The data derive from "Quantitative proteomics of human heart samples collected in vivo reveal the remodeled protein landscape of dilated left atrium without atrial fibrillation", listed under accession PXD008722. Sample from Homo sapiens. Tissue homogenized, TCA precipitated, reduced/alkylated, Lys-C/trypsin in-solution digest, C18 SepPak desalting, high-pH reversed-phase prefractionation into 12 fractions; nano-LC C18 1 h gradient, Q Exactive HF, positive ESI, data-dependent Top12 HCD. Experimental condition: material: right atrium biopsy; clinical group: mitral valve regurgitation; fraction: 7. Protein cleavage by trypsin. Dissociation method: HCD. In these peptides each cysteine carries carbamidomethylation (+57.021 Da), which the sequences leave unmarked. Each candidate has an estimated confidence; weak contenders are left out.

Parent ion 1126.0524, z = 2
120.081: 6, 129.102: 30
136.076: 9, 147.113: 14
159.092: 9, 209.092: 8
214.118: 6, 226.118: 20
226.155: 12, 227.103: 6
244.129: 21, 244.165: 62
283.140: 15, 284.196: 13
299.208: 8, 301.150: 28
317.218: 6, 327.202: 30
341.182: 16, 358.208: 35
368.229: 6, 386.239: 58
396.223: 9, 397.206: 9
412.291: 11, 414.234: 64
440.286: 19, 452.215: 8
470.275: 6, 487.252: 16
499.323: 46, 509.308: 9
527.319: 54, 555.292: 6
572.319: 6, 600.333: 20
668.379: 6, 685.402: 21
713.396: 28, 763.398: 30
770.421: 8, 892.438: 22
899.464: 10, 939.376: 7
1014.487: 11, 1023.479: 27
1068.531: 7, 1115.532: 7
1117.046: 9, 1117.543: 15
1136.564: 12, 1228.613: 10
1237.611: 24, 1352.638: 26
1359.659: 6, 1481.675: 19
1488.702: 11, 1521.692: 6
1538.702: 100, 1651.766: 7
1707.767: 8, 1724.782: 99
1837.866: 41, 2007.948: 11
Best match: N[Deamidated]KGIIWGEDTLMEYLENPK (high)
Modified residues: deamidation on N1; Chemical formula: C101H155N23O33S; Calculated mass: 2250.0878 Da; Mass error: +1.1 ppm; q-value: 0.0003; From protein: Cytochrome c (CYCS, P99999); Residues: 55-73; Organism: Homo sapiens; Measured neutral mass: 2250.090 Da
Fragment annotation: {"129.102": "y1-H2O", "136.076": "immonium Y", "147.113": "y1", "159.092": "immonium W", "226.118": "b2-H2O", "226.155": "y2-H2O", "227.103": "b2-NH3", "244.129": "b2", "244.165": "y2", "283.140": "b3-H2O", "284.196": "int(GII)", "299.208": "int(KGI)", "301.150": "b3", "341.182": "y3-NH3", "358.208": "y3", "386.239": "a4", "396.223": "b4-H2O", "397.206": "b4-NH3", "412.291": "int(KGII)", "414.234": "b4", "470.275": "int(GIIW)", "487.252": "y4", "499.323": "a5", "509.308": "b5-H2O", "527.319": "b5", "600.333": "y5", "685.402": "a6", "713.396": "b6", "763.398": "y6", "770.421": "b7", "892.438": "y7", "899.464": "b8", "1014.487": "b9", "1023.479": "y8", "1068.531": "y18++", "1115.532": "b10", "1117.046": "p-H2O++", "1117.543": "p-NH3++", "1136.564": "y9", "1228.613": "b11", "1237.611": "y10", "1352.638": "y11", "1359.659": "b12", "1481.675": "y12", "1488.702": "b13", "1538.702": "y13", "1651.766": "b14", "1707.767": "y14-NH3", "1724.782": "y14", "1837.866": "y15", "2007.948": "b17"}